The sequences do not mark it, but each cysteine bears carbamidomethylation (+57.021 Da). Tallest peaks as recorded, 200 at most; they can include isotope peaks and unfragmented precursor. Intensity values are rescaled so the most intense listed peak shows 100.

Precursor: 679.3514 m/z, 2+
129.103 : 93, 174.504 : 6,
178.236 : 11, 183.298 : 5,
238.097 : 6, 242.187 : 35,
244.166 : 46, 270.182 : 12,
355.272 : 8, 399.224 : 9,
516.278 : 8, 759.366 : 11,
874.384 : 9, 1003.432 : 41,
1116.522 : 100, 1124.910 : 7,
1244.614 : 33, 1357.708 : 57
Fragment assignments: 244.166 -> y2 | 516.278 -> y5 | 759.366 -> y8 | 874.384 -> y9 | 1003.432 -> y10 | 1116.522 -> y11 | 1244.614 -> y12 | 242.187 -> b2 | 355.272 -> b3 | 129.103 -> y1-18
Best candidate: IKLEDGADNGTPK
Certainty: 99%
Chemical formula: C57H96N16O22 | Backbone bonds with an ion: 7 of 12 | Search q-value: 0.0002 | Residues the ladder does not order: G6-D8, N9-T11, P12-K13

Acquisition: The study covers Spodoptera frugiperda and Trichoplusia ni. Recorded for this sample: strain: High Five; material: cells; extract: tryptic peptides, high pH reversed-phase prefractionated; method: MaxQuant Andromeda peak list, HCD FTMS. Peptides were produced with trypsin as the protease. Fragments with a clear isotope pattern were recalculated as singly charged ions.